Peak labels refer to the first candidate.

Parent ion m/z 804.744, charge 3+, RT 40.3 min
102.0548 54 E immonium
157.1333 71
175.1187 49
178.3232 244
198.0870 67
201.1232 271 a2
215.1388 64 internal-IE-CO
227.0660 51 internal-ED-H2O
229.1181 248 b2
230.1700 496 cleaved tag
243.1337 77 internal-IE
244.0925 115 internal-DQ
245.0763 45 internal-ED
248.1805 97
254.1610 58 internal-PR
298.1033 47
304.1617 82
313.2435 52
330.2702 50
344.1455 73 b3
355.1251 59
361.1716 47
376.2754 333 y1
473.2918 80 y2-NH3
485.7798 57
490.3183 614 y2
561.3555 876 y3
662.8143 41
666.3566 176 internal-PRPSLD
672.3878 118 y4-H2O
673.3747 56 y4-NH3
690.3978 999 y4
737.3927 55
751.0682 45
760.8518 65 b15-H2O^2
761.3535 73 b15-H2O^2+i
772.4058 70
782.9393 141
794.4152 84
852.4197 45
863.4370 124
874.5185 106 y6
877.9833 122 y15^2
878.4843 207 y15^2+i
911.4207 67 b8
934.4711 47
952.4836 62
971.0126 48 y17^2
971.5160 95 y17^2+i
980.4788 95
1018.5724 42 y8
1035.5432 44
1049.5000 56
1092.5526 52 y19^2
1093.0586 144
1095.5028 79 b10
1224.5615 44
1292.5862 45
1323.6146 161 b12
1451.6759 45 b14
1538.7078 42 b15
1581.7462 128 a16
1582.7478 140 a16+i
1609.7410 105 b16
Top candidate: VEDQGEPRPSLDAGSAIEANK[TMT6plex]
Conf.: 0.99
Elemental formula: C98[13C]4H167N28[15N]O38; Monoisotopic mass: 2411.2131 Da; Share of listed intensity explained: 76%; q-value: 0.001; From protein: Isoform 2 of Sarcalumenin (Srl, Q7TQ48-1); Location: 308-328; Observed mass: 2411.210 Da

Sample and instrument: Origin (species): Mus musculus. Experimental condition: strain: C57BL/6J; material: quadriceps muscle; extract: TiO2 phosphopeptide enrichment (acetyl-lysine flow-through); sex: female; mixed groups: young, aged, aged + Corylin, pooled reference. Digestion protease: trypsin. The data come from Orbitrap Fusion Lumos.